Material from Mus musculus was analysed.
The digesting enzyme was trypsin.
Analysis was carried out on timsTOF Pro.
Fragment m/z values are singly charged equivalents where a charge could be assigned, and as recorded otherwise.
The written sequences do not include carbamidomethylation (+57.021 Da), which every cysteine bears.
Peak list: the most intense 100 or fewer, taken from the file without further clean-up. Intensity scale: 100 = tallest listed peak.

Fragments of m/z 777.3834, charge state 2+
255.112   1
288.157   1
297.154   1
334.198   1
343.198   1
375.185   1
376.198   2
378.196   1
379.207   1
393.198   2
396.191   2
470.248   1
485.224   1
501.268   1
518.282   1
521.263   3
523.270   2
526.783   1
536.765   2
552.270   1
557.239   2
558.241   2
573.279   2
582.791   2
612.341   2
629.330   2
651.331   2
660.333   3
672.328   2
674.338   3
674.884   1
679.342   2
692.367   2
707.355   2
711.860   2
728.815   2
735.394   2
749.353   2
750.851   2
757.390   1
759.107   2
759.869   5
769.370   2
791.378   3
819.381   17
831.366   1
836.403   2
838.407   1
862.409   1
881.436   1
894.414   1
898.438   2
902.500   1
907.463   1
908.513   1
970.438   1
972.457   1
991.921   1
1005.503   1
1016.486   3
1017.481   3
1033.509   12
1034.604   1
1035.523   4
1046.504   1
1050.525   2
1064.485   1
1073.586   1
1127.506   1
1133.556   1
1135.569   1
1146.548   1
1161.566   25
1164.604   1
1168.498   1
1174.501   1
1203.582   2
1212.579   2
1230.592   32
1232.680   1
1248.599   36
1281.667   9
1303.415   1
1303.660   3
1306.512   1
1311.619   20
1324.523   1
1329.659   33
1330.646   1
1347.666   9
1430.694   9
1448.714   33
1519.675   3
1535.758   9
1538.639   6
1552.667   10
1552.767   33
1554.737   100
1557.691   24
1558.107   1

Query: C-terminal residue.
Residue: serine (S).

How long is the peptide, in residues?
It has 13 residues.

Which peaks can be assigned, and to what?
m/z 288.157: y3-H2O
m/z 343.198: int. K(hib)Q
m/z 375.185: y4-H2O
m/z 393.198: y4
m/z 674.338: b11++
m/z 735.394: y6
m/z 791.378: a7
m/z 819.381: b7
m/z 1016.486: b8-NH3
m/z 1017.481: b8-NH3 isotope
m/z 1033.509: b8
m/z 1161.566: b9
m/z 1230.592: b10-H2O
m/z 1248.599: b10
m/z 1329.659: b11-H2O
m/z 1347.666: b11
m/z 1430.694: b12-H2O
m/z 1448.714: b12

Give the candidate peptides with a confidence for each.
{"NAYHAVYK(hib)QSVTS": "90%"}

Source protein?
Nck-associated protein 1 (Nckap1, P28660), residues 1114 to 1126.

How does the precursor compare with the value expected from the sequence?
The error is 0.0 ppm relative to the theoretical m/z of 777.3834.

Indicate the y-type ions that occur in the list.
y4 and y6.

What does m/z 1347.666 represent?
m/z 1347.666 is assigned as b11, that is, the first 11 residues (NAYHAVYKQSV), charge 1+.